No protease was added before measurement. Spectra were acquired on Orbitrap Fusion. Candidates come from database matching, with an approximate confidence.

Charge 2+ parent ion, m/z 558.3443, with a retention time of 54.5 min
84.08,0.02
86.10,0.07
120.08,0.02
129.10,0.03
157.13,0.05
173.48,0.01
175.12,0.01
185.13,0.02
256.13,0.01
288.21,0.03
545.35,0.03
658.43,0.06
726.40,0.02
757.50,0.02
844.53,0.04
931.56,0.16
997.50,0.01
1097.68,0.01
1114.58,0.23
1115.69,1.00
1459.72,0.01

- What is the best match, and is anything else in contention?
  - ALSSVIKELR	99%

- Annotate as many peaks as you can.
  175.12,y1
288.21,y2
545.35,y4
658.43,y5
757.50,y6
844.53,y7
931.56,y8
185.13,b2
157.13,a2
1115.69,prec
84.08,imm K-NH3
86.10,imm L/I

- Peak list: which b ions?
  b2.